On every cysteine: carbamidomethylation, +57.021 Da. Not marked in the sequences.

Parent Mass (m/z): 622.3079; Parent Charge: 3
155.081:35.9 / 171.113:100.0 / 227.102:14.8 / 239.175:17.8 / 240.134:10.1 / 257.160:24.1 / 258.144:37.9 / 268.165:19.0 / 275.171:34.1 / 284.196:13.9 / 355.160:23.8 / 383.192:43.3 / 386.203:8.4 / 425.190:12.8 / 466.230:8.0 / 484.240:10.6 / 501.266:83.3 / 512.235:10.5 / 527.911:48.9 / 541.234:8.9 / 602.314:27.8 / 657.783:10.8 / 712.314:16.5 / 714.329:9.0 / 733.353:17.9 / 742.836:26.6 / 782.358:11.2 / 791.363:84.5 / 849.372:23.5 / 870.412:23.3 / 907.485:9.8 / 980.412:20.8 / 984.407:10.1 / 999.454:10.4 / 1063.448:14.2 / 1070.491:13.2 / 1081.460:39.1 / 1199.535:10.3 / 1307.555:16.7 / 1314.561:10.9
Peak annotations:
155.081 internal PG
171.113 b2
227.102 internal PE
257.160 y2-H2O
258.144 y2-NH3
268.165 internal IPG
275.171 y2
284.196 b3
355.160 internal PEQ
383.192 internal PGLD
386.203 y3-H2O
484.240 y4-NH3
501.266 y4
512.235 internal PGLDE
527.911 y14^3+
602.314 y5
657.783 y11^2+
714.329 y12^2+
733.353 y6
742.836 y13^2+
782.358 y14-H2O^2+
791.363 y14^2+
870.412 y7
999.454 y8
1070.491 y9
1199.535 y10
1314.561 y11
Best hit: VAIPGLDEAEHMTPEQK (confidence 99%)
Modifications: none
Elemental formula: C80H129N21O28S
Mass error: -1.0 ppm
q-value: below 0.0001
Source protein: Mechanosensitive ion channel family protein (SPO1871, Q5LS97)
Position in protein: 722-738
Taxon: Ruegeria pomeroyi
Measured neutral mass: 1863.902 Da
Order not fixed by the main ion series: V1-A2, P14-E15, Q16-K17

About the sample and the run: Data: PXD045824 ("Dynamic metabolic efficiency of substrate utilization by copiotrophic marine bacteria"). Organisms in this study: Alteromonas macleodii and Ruegeria pomeroyi DSS-3. Sample details: strain: DSS-3; material: cells; medium: acetate. Proteins were subjected to digestion with trypsin. Instrument: Orbitrap Fusion.